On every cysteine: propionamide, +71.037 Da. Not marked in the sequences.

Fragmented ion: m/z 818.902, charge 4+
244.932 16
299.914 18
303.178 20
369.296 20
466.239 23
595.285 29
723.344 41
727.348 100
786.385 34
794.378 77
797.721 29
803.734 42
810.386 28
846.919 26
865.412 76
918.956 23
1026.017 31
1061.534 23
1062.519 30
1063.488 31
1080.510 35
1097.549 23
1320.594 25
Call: RQGGQAEPLQKEELQSGVDAANTAAQEYQR [0.90]
Mods: none; Formula: C135H218N44O51; Cleavages seen: 11 of 29; From protein: Ras GTPase-activating-like protein IQGAP1 (IQGAP1, A0A3Q1MIB0); Residues: 358-387; Protein's organism: Bos taurus
Peak labels: 303.178 = y2, 466.239 = y3, 595.285 = y4, 723.344 = y5, 727.348 = b7, 794.378 = y6, 865.412 = y7, 918.956 = b17²⁺, 1026.017 = b19²⁺, 1061.534 = b20²⁺, 1063.488 = y9-NH3, 1080.510 = y9, 1320.594 = y12-NH3

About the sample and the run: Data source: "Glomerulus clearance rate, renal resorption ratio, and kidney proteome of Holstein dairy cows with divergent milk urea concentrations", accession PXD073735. Origin (species): Bos taurus. The sample: strain: German Holstein; material: kidney cortex and medulla; medium: total mixed ration, 15% crude protein. Enzymatic digestion was performed using trypsin. MS/MS acquired on Q Exactive HF.